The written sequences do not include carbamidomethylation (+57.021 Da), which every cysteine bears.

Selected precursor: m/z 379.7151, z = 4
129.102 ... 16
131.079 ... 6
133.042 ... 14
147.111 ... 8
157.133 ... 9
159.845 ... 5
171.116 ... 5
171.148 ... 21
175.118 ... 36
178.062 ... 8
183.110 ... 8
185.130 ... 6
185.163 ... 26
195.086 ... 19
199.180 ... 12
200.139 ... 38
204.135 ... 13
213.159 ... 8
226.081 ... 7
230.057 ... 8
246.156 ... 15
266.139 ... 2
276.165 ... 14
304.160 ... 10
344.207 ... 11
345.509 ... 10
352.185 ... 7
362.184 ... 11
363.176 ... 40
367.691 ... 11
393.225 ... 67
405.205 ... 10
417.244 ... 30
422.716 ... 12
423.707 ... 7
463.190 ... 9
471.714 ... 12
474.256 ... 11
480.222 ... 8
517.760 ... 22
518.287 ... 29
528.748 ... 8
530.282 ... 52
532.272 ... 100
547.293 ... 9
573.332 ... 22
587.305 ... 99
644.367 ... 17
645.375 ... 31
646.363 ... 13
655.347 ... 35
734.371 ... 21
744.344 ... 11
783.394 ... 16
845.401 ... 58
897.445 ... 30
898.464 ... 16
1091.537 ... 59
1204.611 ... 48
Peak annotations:
* 175.118 = y1 +R
* 276.165 = y2 +T
* 405.205 = y3 +E
* 518.287 = y4 +L
* 655.347 = y5 +H
* 783.394 = y6 +Q
* 897.445 = y7 +N
* 517.760 = y8++ +H
* 345.509 = y8+++
* 1091.537 = y9 +G
* 1204.611 = y10 +L
* 213.159 = b2 +IV
* 185.163 = a2
Top candidate: IVVLGHNQHLETR
Conf.: 99%
Modifications: none
Formula: C66H110N22O19
Error: -0.3 ppm
Explained intensity: 27%
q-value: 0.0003
Protein match: Transport and Golgi organization protein 11 (Tango11, Q961C9)
Organism: Drosophila melanogaster
Probable second peptide in the scan: CNQFGHFAR (3+, m/z 379.51): y2 246.156, y3 393.225, y4 530.282, y5 587.305, y6 734.371

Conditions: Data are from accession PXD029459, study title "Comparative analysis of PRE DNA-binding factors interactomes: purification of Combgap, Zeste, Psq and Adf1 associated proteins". Organism of origin: Drosophila melanogaster. Sample conditions: strain: S2 cells; material: nuclear extract; extract: immunoprecipitation eluate. Digestion enzyme: trypsin. Spectrometer: Orbitrap Fusion Lumos.